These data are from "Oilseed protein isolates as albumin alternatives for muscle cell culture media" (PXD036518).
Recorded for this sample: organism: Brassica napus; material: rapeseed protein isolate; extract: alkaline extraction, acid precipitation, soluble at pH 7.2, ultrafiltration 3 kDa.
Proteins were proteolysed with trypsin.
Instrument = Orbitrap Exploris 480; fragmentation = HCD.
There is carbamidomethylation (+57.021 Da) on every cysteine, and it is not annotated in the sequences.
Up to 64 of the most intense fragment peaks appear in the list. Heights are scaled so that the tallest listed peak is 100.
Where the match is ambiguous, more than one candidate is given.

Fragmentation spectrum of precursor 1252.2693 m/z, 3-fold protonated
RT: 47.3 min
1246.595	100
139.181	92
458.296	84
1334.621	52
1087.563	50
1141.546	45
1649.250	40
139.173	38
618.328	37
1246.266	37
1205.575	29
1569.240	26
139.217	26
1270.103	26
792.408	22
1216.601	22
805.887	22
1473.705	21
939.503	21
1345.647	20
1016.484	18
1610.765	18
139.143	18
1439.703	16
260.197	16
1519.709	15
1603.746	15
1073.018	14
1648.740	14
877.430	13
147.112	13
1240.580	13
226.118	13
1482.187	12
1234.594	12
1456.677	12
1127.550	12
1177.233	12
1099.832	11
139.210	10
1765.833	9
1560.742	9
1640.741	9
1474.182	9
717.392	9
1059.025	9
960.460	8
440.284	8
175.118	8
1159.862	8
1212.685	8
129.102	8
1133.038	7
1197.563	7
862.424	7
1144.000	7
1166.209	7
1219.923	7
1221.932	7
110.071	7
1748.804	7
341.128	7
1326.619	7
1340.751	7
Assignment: PQGPQQRPPLLQQCCNELHQEEPLCVCPTLK [confident]
Modified residues: only the fixed ones | Calculated mass: 3753.7848 Da | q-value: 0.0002 | Residues whose order the peaks leave open: G3-R7, P8-L11, C14-E17, P23-L24, P28-T29
Fragment matches:
precursor-17^3: 1246.595
y4: 458.296
b22^2: 1334.621
y9: 1087.563
b19^2: 1141.546
b27^2: 1649.250
y5: 618.328
precursor-18^3: 1246.266
b20^2: 1205.575
b26^2: 1569.240
b21^2: 1270.103
b7: 792.408
y10: 1216.601
y13^2: 805.887
y12: 1473.705
y11: 1345.647
b17^2: 1016.484
y13: 1610.765
b24^2: 1439.703
y2: 260.197
b25^2: 1519.709
b18^2: 1073.018
y7: 877.430
y1: 147.112
b2: 226.118
y24^2: 1482.187
y12-17: 1456.677
y29^3: 1177.233
b27-17^2: 1640.741
y6: 717.392
y4-18: 440.284
b11: 1212.685
y1-18: 129.102
b19-17^2: 1133.038
y14^2: 862.424
y18^2: 1144.000
y30^3: 1219.923
immonium H: 110.071
b12: 1340.751